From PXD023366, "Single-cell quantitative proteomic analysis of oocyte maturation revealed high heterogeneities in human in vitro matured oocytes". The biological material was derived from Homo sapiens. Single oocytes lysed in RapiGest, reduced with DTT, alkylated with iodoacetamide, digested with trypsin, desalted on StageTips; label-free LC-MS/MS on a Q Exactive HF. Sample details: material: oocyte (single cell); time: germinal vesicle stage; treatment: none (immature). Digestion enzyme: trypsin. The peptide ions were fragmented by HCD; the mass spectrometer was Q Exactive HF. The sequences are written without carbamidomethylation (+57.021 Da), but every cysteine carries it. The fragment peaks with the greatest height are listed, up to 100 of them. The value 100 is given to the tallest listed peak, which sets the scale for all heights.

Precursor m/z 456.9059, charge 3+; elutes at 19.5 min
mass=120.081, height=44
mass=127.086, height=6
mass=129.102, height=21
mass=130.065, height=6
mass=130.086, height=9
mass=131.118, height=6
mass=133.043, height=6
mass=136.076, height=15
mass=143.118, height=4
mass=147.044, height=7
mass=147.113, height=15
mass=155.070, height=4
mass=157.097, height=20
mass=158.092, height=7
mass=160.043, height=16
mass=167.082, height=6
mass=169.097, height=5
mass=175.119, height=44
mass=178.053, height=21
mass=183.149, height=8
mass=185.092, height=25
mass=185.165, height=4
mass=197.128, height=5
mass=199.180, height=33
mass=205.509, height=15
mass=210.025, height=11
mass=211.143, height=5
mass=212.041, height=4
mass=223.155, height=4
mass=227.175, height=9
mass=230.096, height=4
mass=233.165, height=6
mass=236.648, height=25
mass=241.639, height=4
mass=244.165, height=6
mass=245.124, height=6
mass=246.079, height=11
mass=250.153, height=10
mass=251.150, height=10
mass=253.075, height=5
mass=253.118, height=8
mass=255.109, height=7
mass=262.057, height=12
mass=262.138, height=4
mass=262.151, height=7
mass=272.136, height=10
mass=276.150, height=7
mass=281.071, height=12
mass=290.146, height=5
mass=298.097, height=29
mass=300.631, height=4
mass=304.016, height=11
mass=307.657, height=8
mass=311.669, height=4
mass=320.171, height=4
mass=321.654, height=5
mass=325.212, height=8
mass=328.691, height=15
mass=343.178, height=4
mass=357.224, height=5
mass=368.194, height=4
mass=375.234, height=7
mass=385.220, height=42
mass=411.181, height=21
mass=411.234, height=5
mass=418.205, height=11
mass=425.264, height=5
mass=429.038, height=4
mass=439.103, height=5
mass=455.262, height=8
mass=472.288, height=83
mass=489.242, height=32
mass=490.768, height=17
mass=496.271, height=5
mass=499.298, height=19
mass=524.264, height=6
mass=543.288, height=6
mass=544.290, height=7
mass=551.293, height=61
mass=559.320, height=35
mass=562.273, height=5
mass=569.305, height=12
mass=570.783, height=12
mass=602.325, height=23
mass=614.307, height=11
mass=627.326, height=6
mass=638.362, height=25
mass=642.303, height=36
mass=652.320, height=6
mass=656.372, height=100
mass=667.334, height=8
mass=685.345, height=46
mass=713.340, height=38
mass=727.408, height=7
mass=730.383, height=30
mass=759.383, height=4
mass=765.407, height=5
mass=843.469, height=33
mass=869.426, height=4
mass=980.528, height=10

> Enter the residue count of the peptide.
The peptide is 12 residues long.

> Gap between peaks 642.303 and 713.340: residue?
Delta = 71.037; match: alanine (A) (residue mass 71.037).

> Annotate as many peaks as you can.
y1 (175.119), y2 (262.151), y3 (375.234), y4 (472.288), y4²⁺ (236.648), y5 (559.320), y6 (656.372), y6²⁺ (328.691), y7 (727.408), b2 (272.136), b3 (385.220), b4²⁺ (241.639), b5 (642.303), b5²⁺ (321.654), b6 (713.340), y1-NH3 (158.092), y2-NH3 (245.124), y4-NH3 (455.262), y6-H2O (638.362), y8-H2O (869.426), b2-NH3 (255.109), b3-NH3 (368.194), a3 (357.224), a5 (614.307), a6 (685.345), Imm-C(cam) (133.043)

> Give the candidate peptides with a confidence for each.
DRLPCAPSPISR (0.99)
Likely co-fragmented peptide: LLCHLQLAQDR, charge 3, m/z 456.25; its peaks: b2 (227.175), y2 (290.146), y3 (418.205), y4 (489.242), b4 (524.264), y5 (602.325), y6 (730.383), b6 (765.407), y7 (843.469), y8 (980.528)